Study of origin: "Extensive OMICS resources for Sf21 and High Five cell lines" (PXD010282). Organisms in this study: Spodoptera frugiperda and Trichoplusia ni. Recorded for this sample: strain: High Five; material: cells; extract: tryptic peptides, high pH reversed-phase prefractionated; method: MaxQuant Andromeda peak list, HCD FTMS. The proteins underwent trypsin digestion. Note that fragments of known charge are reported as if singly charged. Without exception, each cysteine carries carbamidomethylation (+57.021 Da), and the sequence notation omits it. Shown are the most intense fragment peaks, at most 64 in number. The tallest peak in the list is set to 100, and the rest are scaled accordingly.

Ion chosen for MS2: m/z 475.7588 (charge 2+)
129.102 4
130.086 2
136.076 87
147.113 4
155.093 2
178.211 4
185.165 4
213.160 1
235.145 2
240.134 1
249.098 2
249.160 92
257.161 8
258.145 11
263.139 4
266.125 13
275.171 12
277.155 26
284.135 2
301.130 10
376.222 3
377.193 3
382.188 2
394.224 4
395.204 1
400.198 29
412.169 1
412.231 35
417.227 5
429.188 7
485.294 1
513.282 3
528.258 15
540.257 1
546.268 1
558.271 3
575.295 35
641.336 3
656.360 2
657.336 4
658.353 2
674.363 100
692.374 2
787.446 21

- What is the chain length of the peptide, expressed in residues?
  7 amino acid residues.

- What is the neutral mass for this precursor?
  Computed: 949.503 Da. Method: (m/z − 1.00728) × 2.

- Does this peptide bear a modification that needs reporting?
  Modifications to report: none.

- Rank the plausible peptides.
  YIVYHQK (99%)

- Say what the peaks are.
  y5 at 674.36, a2 at 249.16, imm(Y) at 136.08, y4 at 575.30, y3 at 412.23, internal VYH at 400.20, b2 at 277.16, y6 at 787.45, internal VYHQ at 528.26, internal HQ at 266.13, y2 at 275.17, y2-NH3 at 258.15, internal YH at 301.13, y2-H2O at 257.16, internal YHQ at 429.19, y6^2 at 394.22, y1-H2O at 129.10, y5-NH3 at 657.34, internal VY at 263.14, y1 at 147.11, internal IV-CO at 185.17, y4-NH3 at 558.27, b3 at 376.22, internal IVYH at 513.28, y1-NH3 at 130.09, internal VY-CO at 235.15, y3-NH3 at 395.20, internal IV at 213.16

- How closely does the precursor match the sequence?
  The error is +0.9 ppm, given a calculated m/z of 475.7584.

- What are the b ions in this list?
  b2 and b3.

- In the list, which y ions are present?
  y1, y2, y3, y4, y5 and y6.

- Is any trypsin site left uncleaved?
  No missed cleavages.